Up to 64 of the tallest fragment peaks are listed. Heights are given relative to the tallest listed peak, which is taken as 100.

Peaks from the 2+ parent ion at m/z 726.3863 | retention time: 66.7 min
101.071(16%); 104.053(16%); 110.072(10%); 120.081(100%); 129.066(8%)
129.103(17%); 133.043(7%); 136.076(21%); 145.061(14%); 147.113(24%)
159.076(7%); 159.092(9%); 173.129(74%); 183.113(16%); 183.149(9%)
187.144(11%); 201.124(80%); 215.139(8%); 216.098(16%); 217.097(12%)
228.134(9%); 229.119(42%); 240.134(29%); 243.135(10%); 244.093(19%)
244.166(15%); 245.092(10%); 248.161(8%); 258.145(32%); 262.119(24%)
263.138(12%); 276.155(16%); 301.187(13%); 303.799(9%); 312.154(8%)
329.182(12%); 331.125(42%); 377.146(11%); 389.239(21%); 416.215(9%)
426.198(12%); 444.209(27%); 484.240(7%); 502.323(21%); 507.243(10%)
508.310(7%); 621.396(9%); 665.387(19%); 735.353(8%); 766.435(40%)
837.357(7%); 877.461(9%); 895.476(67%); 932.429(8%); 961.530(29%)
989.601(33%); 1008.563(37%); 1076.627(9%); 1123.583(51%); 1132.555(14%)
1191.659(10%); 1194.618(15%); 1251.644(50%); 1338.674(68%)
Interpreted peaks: 147.113 -> y_1 +K | 276.155 -> y_2 +E | 389.239 -> y_3 +L | 502.323 -> y_4 +L | 665.387 -> y_5 +Y | 766.435 -> y_6 +T | 895.476 -> y_7 +E | 1008.563 -> y_8 +I | 1123.583 -> y_9 +D | 1194.618 -> y_10 +A | 1251.644 -> y_11 +G | 1338.674 -> y_12 +S | 201.124 -> b_2 +IS | 258.145 -> b_3 +G | 329.182 -> b_4 +A | 444.209 -> b_5 +D | 129.103 -> y_1-H2O | 877.461 -> y_7-H2O | 183.113 -> b_2-H2O | 240.134 -> b_3-H2O | 426.198 -> b_5-H2O | 932.429 -> b_9-H2O | 173.129 -> a_2 | 301.187 -> a_4 | 416.215 -> a_5 | 101.071 -> int. GA-CO | 129.066 -> int. GA | 145.061 -> int. SG | 215.139 -> int. IE-CO | 216.098 -> int. SGA | 229.119 -> int. DI | 243.135 -> int. IE | 244.093 -> int. GAD | 331.125 -> int. SGAD | 507.243 -> int. IETY | 136.076 -> Y immonium
Sequence: ISGADIETYLLEK 0.99
Modified residues: none | Mass error: +1.7 ppm | Matched intensity: 70% | Residues the ladder does not order: none

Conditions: Proteins were cut into peptides with trypsin. The measurements were made on Q Exactive HF.